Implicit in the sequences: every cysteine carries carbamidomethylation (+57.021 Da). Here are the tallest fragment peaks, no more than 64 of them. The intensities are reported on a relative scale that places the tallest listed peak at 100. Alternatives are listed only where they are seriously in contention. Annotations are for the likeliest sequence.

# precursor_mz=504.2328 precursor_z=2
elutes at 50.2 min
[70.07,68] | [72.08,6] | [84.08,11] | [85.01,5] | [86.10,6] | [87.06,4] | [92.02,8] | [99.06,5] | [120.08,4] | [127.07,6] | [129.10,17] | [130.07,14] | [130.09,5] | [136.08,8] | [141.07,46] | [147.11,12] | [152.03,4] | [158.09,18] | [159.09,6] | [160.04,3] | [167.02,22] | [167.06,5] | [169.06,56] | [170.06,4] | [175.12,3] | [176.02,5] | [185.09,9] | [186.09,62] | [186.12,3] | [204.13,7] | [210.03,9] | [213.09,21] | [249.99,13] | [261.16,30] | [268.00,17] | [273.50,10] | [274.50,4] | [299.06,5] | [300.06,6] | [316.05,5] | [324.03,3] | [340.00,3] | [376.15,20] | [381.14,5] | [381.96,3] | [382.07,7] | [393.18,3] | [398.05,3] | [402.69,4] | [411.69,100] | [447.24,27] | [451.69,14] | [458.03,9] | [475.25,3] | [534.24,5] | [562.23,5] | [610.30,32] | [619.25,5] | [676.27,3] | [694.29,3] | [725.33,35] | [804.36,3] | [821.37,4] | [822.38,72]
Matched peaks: immonium P at 70.07; immonium K-NH3 at 84.08; immonium N at 87.06; y1-H2O at 129.10; y1-NH3 at 130.09; immonium Y at 136.08; y1 at 147.11; a2 at 158.09; immonium W at 159.09; b2-NH3 at 169.06; internal-PD-CO at 185.09; b2 at 186.09; y2-H2O at 186.12; y2 at 204.13; internal-PD at 213.09; y3 at 261.16; internal-PDY at 376.15; b4-NH3 at 381.14; y7-H2O^2+ at 402.69; y7^2+ at 411.69; y4 at 447.24; internal-PDYW at 562.23; y5 at 610.30; internal-PDYWG at 619.25; internal-PDYWGG at 676.27; y6 at 725.33; y7-H2O at 804.36; y7 at 822.38
Putative IDs:
1. ANPDYWGGK: almost certain
Mods: none
Molecular formula: C46H62N12O14
Calculated mass: 1006.4508 Da
Share of listed intensity explained: 71%
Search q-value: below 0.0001
Order taken from the database: A1-N2

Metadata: Digested with trypsin. The instrument used was Q Exactive.